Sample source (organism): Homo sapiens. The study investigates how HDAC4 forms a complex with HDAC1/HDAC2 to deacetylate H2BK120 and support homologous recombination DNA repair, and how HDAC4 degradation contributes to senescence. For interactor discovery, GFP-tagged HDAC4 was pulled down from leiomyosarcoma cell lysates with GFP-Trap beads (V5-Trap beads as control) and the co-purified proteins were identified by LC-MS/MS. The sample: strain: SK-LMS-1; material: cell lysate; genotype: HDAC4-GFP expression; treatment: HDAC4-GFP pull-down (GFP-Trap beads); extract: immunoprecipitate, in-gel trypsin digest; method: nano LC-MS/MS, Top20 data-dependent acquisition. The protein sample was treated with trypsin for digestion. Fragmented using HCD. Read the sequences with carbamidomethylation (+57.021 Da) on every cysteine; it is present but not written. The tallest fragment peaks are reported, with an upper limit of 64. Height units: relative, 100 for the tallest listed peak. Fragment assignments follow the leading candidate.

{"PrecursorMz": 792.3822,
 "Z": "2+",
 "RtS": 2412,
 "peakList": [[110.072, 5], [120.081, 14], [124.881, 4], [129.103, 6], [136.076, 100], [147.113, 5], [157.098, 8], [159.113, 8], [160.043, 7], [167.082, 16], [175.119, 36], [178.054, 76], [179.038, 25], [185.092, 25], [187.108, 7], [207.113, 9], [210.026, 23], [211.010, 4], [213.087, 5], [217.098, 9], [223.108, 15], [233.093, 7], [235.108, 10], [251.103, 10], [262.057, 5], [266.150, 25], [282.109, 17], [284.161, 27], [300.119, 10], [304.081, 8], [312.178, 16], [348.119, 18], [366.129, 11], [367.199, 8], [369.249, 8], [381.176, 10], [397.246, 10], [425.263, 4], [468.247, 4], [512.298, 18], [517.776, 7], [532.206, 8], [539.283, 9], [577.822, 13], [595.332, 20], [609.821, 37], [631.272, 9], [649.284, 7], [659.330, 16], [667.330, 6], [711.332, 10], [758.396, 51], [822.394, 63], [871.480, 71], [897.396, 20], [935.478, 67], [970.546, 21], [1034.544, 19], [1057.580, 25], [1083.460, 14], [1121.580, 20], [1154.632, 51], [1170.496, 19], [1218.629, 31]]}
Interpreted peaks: 175.12 y1 +R, 312.18 y2 +H, 425.26 y3 +L, 512.30 y4 +S, 659.33 y5 +M[+15.9949], 822.39 y6 +Y, 935.48 y7 +L, 468.25 y7²⁺, 1034.54 y8 +V, 517.78 y8²⁺, 1121.58 y9 +S, 1218.63 y10 +P, 609.82 y10²⁺, 667.33 y11²⁺ +D, 251.10 b2 +YS, 366.13 b3 +D, 649.28 b6 +PSV, 595.33 y5-CH4SO, 758.40 y6-CH4SO, 871.48 y7-CH4SO, 970.55 y8-CH4SO, 1057.58 y9-CH4SO, 1154.63 y10-CH4SO, 577.82 y10-CH4SO²⁺, 233.09 b2-H2O, 348.12 b3-H2O, 532.21 b5-H2O, 631.27 b6-H2O, 223.11 a2, 157.10 int(PS-CO), 159.11 int(SV-CO), 167.08 int(PS-H2O), 185.09 int(PS), 187.11 int(SV), 213.09 int(DP), 266.15 int(PSV-H2O), 282.11 int(SDP-H2O), 284.16 int(PSV), 300.12 int(SDP), 397.25 int(PSVL), 110.07 immonium H, 136.08 immonium Y
Possible sequences: {"YSDPSVLYM[+15.9949]SLHR": "99%"}
Mods: oxidation on M9; Chemical formula: C70H106N18O22S; Calculated mass: 1582.7450 Da; Precursor error: +3.1 ppm; Matched intensity: 76%; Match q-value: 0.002; Protein: Histone deacetylase 4 (HDAC4, P56524); Position in protein: 852-864